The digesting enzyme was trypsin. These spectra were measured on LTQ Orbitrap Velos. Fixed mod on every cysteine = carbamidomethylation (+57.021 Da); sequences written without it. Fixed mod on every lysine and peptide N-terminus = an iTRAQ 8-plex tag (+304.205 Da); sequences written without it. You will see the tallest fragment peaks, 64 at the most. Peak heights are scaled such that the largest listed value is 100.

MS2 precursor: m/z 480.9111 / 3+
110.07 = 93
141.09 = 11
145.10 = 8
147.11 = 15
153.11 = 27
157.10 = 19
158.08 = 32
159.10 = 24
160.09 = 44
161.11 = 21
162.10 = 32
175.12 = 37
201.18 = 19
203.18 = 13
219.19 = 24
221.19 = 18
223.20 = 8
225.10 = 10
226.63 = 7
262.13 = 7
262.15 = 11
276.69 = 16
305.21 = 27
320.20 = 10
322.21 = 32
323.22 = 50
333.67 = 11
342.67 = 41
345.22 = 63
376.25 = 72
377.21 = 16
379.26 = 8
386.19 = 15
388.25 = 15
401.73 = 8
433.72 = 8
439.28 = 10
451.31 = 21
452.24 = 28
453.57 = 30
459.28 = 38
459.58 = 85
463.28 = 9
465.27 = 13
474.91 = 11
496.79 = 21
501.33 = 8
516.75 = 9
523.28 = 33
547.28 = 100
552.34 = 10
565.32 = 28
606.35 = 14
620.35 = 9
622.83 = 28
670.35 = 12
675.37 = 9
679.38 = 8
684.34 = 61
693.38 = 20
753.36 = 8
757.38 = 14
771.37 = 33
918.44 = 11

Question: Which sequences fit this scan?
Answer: AM[+15.9949]FSHSDGIR - almost certain

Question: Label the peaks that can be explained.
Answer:
- 110.07: H immonium
- 175.12: y1
- 333.67: y6-H2O²⁺
- 342.67: y6²⁺
- 345.22: y3
- 376.25: b1
- 386.19: y7²⁺
- 459.28: b2-CH4SO
- 459.58: precursor-CH4SO³⁺
- 474.91: precursor-H2O³⁺
- 523.28: b2
- 547.28: y5
- 606.35: b3-CH4SO
- 670.35: b3
- 684.34: y6
- 693.38: b4-CH4SO
- 753.36: y7-H2O
- 757.38: b4
- 771.37: y7
- 918.44: y8